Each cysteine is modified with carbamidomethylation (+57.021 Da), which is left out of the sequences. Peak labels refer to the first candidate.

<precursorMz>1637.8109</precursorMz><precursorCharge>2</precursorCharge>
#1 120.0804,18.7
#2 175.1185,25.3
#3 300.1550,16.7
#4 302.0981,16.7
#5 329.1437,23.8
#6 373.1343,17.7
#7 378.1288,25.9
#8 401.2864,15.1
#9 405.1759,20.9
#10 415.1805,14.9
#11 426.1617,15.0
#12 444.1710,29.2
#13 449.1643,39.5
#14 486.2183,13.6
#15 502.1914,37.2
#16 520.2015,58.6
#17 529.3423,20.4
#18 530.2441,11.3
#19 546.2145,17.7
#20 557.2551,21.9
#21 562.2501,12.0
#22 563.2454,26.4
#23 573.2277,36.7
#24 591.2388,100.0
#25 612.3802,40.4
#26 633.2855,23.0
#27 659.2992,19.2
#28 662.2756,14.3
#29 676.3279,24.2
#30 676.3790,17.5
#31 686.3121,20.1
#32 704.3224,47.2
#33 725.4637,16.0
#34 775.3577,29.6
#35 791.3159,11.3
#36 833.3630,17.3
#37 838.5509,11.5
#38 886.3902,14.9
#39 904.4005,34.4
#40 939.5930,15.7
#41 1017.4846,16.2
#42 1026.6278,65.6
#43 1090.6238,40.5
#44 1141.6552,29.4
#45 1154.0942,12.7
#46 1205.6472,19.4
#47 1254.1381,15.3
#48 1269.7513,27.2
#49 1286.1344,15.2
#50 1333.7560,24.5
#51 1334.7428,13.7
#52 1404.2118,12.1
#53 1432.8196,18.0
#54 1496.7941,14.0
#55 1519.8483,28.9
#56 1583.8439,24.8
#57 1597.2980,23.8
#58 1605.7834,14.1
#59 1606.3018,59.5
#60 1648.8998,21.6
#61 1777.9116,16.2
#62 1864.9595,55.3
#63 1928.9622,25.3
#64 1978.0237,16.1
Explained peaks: 175.1185 y1+, 401.2864 y3+, 529.3423 y4+, 676.3790 y5+, 1090.6238 y9+, 1205.6472 y10+, 1333.7560 y11+, 1496.7941 y12+, 1583.8439 y13+, 1928.9622 y16+, 1286.1344 y22++, 405.1759 b4+, 520.2015 b5+, 591.2388 b6+, 704.3224 b7+, 775.3577 b8+, 904.4005 b9+, 1017.4846 b10+, 612.3802 y5-CH4SO+, 725.4637 y6-CH4SO+, 838.5509 y7-CH4SO+, 939.5930 y8-CH4SO+, 1026.6278 y9-CH4SO+, 1141.6552 y10-CH4SO+, 1269.7513 y11-CH4SO+, 1432.8196 y12-CH4SO+, 1519.8483 y13-CH4SO+, 1864.9595 y16-CH4SO+, 1254.1381 y22-CH4SO++, 502.1914 b5-H2O+, 573.2277 b6-H2O+, 686.3121 b7-H2O+, 886.3902 b9-H2O+, 563.2454 a6+, 676.3279 a7+, 300.1550 int DAI, 302.0981 int DDA, 378.1288 int FDD, 415.1805 int DDAI, 449.1643 int AFDD, 120.0804 immonium F
Best hit: AAFDDAIAELDTLSEESYKDSTLIM(+15.99)QLLR
Match confidence: 99%
Modified residues: oxidation on M25
Formula: C142H228N34O52S
Error: +3.4 ppm
Source protein: 14-3-3 protein epsilon (YWHAE, P62258)
Location: 197-225
Observed mass: 3273.607 Da
Stretches of unproven order: A1-D4, D11-L13, S14-E16, S21-I24

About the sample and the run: The sample material stems from Homo sapiens. Digestion protease: trypsin. Fragment ions were generated by HCD.